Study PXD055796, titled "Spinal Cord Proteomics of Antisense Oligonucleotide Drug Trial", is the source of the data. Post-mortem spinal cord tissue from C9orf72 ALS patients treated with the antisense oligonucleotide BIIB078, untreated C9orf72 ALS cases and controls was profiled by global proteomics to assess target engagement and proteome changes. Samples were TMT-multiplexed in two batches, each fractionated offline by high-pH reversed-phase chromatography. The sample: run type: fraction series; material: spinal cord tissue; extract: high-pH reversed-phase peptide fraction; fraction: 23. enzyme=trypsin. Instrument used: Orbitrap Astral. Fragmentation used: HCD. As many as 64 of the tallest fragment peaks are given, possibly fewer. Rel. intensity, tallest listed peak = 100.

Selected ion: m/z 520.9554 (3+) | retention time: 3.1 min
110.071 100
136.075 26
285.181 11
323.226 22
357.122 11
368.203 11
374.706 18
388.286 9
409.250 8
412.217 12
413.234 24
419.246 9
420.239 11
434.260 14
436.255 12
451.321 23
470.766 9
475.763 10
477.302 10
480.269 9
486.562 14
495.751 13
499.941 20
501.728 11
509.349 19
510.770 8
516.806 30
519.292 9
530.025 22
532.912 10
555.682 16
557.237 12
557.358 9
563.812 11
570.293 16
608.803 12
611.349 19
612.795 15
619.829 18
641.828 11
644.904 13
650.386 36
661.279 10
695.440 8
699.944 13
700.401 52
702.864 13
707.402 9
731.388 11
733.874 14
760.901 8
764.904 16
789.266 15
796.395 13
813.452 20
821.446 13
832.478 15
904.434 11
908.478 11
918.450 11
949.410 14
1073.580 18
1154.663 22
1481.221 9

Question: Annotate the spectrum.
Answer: 110.071: immonium H, 136.075: immonium Y, 374.706: y(3)^2, 436.255: b(1), 451.321: y(1), 475.763: b(5)^2, 519.292: b(2)-18, 611.349: y(2), 650.386: b(3), 731.388: y(3)-17, 813.452: b(4)

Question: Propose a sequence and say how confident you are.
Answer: {"[TMTpro]-MTLYHC[Carbamidomethyl]K[TMTpro]": "98%"}

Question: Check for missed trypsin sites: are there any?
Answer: Zero missed sites.